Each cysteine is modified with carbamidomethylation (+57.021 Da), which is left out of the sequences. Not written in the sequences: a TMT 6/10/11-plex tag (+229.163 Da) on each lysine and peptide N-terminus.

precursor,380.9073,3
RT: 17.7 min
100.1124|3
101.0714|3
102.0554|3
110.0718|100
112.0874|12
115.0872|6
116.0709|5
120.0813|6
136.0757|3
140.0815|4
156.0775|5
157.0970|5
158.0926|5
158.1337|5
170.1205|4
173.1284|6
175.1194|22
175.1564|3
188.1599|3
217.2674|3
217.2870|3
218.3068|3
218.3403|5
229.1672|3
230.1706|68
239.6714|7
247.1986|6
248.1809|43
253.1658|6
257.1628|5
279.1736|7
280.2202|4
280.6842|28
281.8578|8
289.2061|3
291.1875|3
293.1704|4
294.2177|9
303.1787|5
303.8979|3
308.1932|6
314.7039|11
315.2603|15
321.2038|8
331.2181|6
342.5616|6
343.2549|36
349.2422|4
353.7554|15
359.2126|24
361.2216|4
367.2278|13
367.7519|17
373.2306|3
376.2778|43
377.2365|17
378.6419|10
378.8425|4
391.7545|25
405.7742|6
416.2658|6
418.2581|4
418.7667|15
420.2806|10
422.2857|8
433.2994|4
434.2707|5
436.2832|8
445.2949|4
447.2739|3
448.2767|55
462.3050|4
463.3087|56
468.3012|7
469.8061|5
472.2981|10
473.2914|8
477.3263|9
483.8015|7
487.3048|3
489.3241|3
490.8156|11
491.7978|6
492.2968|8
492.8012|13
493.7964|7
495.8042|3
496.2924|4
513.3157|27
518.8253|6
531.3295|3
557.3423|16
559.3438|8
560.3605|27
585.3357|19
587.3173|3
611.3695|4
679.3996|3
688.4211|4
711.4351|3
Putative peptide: EIRPLQR [90%]
Modifications: only the fixed ones
Elemental formula: C47[13C]4H90N15[15N]O13
Theoretical neutral mass: 1139.6978 Da
Share of listed intensity explained: 22%
Backbone bonds with an ion: 6 of 6
Protein's organism: Rattus norvegicus
Neutral mass: 1139.700 Da
Residues whose order the peaks leave open: none
Explained peaks: 175.12 y1 | 303.18 y2 | 416.27 y3 | 513.32 y4 | 257.16 y4^2 | 391.75 y6^2 | 359.21 b1 | 472.30 b2 | 314.70 b3^2 | 483.80 b6^2 | 158.09 y1-NH3 | 496.29 y4-NH3 | 611.37 b3-NH3 | 331.22 a1 | 101.07 Q immonium | 102.06 E immonium | 112.09 R-NH3 immonium | 230.17 intact tag

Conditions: Origin (species): Rattus norvegicus. Peptides were generated by digestion with trypsin. MS2 spectra: HCD, acquired on Q Exactive HF.